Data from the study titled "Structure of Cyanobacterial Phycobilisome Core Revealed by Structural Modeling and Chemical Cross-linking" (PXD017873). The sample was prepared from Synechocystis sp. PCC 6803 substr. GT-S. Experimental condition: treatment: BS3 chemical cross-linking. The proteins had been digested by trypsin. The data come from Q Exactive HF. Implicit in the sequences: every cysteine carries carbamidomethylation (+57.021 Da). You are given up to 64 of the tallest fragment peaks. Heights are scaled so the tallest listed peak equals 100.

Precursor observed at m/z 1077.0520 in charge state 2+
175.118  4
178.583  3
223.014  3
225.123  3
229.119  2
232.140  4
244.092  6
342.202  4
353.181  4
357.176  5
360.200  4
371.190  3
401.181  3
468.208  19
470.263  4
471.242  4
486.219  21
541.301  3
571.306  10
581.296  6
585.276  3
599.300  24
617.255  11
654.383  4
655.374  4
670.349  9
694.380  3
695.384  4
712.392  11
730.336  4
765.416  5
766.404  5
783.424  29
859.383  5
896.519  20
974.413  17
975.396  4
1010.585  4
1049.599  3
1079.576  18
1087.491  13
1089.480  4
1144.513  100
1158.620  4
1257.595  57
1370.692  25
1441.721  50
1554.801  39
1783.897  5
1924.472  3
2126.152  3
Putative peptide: ELQDIIAILGLDELSEED[Dehydrated]R (0.60) / ELQDIIAILGLDELSEE[Dehydrated]DR (0.15) / ELQDIIAILGLDELS[Dehydrated]EEDR (0.05) / something unlisted (0.20)
Protein: ATP synthase subunit beta (atpD, P26527) | Taxon: Synechocystis sp.
Identified fragments for the first candidate:
y1: 175.12
y3: 401.18
y5: 617.26
y6: 730.34
y7: 859.38
y8: 974.41
y9: 1087.49
y10: 1144.51
y11: 1257.60
y12: 1370.69
y13: 1441.72
y14: 1554.80
b3: 371.19
b4: 486.22
b5: 599.30
b6: 712.39
b7: 783.42
b8: 896.52
b2-H2O: 225.12
b3-H2O: 353.18
b4-H2O: 468.21
b5-H2O: 581.30
b6-H2O: 694.38
b7-H2O: 765.42
b7-NH3: 766.40
b10-NH3: 1049.60
a5: 571.31
int(DI): 229.12
int(QD): 244.09
int(DII): 342.20
int(LQD): 357.18
int(LQDI): 470.26
int(LDEL): 471.24